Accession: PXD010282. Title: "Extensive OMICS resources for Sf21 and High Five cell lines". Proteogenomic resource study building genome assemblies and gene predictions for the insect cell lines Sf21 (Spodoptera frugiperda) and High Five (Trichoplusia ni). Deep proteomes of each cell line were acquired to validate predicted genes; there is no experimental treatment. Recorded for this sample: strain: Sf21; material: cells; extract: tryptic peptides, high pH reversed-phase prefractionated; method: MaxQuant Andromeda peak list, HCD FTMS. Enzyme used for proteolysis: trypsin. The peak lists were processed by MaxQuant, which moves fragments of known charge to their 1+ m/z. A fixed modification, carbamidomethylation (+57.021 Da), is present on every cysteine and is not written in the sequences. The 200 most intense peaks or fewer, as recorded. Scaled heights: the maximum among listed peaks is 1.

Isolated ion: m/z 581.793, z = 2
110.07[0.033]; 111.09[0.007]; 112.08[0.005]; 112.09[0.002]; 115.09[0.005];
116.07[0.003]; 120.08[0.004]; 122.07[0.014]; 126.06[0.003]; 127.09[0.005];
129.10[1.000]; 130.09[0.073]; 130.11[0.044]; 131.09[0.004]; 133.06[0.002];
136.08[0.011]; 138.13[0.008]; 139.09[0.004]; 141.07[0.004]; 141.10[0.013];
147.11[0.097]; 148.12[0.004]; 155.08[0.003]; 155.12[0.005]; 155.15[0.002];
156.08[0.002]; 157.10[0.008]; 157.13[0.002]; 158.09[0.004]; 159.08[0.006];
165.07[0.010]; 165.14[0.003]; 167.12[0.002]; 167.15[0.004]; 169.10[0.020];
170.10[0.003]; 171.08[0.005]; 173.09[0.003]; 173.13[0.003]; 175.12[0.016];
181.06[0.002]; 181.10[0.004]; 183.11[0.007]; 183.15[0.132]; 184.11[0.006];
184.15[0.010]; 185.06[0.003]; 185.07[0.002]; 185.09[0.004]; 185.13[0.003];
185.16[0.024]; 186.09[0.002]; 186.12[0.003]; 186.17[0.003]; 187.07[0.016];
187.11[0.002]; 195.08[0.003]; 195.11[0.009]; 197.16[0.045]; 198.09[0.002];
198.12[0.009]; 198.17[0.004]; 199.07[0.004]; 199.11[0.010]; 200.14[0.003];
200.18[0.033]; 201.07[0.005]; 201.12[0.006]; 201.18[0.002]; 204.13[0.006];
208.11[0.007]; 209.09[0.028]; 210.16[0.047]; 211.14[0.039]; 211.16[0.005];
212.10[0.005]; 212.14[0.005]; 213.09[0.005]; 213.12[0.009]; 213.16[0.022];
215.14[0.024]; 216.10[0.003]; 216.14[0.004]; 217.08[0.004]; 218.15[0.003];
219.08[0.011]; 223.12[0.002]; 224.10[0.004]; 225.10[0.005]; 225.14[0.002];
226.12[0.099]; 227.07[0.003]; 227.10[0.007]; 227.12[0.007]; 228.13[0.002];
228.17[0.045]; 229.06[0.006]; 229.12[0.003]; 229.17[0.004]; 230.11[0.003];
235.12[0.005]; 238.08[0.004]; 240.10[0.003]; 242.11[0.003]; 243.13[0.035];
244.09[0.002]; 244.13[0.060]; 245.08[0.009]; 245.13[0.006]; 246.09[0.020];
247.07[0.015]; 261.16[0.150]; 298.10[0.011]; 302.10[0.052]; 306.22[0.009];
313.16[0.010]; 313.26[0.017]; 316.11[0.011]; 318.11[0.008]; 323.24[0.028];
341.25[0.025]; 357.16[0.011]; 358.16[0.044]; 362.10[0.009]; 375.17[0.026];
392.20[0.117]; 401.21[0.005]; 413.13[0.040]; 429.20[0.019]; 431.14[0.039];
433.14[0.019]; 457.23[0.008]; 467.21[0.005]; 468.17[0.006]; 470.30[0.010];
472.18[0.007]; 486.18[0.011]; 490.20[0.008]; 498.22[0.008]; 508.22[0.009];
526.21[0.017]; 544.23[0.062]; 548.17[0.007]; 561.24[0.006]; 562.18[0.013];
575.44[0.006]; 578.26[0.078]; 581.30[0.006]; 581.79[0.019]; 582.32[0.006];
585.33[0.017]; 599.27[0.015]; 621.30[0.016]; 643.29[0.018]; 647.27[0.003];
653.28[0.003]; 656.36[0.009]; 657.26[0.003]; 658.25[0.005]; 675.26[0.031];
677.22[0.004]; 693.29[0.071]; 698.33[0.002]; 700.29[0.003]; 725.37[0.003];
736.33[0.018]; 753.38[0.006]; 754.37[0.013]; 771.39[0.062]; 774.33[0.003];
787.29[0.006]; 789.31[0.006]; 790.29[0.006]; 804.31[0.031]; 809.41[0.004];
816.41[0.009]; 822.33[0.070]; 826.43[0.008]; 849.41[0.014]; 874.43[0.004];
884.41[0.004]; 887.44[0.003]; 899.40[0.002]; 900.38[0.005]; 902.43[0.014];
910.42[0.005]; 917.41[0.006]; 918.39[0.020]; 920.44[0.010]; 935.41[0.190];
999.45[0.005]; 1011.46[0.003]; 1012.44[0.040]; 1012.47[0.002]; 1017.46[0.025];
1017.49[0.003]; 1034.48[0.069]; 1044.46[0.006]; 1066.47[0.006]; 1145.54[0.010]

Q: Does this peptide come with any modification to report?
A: The answer is no.

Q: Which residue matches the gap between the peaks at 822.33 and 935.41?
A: The spacing comes out at 113.08. That corresponds to leucine or isoleucine (L/I), residue mass 113.08.

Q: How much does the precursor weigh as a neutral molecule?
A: With 1.00728 as the proton mass, (m/z − 1.00728) × 2 = 1161.571 Da.

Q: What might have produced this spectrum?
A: KVLEDADMNK
Estimated confidence: very high, 99%

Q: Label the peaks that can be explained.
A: 129.10 [y1-H2O], 935.41 [y8], 261.16 [y2], 392.20 [y3], 147.11 [y1], 578.26 [y5], 130.09 [y1-NH3], 693.29 [y6], 822.33 [y7], 1034.48 [y9], 771.39 [b7], 244.13 [y2-NH3], 302.10 [DAD internal], 210.16 [b2-H2O], 228.17 [b2], 130.11 [y1-H2O isotope], 358.16 [LED internal], 431.14 [EDAD internal], 211.14 [b2-NH3], 243.13 [LE internal], 200.18 [a2], 804.31 [y7-H2O], 323.24 [b3-H2O], 375.17 [y3-NH3], 1017.46 [y9-NH3], 341.25 [b3], 215.14 [LE-CO internal], 185.16 [VL-CO internal], 213.16 [VL internal], 918.39 [y8-NH3], 246.09 [MN internal], 433.14 [DADM internal], 429.20 [LEDA internal], 581.79 [parent++], 313.26 [a3], 585.33 [b5], 187.07 [DA internal], 247.07 [DM internal], 902.43 [b8], 219.08 [DM-CO internal], 298.10 [EDA-H2O internal], 316.11 [EDA internal], 470.30 [b4], 245.08 [ED internal], 656.36 [b6], 318.11 [ADM internal], 490.20 [y4-NH3], 917.41 [y8-H2O], 753.38 [b7-H2O], 561.24 [y5-NH3], 245.13 [y2-NH3 isotope], 159.08 [DA-CO internal], 999.45 [b9-NH3], 211.16 [b2-H2O isotope], 229.17 [b2 isotope], 874.43 [a8], 884.41 [b8-H2O], 148.12 [y1 isotope], 217.08 [ED-CO internal], 131.09 [y1-NH3 isotope], 227.07 [ED-H2O internal], 186.17 [VL-CO internal isotope], 201.18 [a2 isotope]

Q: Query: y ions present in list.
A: y1, y2, y3, y5, y6, y7, y8 and y9.

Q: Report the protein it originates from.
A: Endoplasmic reticulum chaperone BIP (SFRICE016243.2, A0A2H1WX17, Spodoptera frugiperda), residues 346 to 355 (shared; other genes: 3).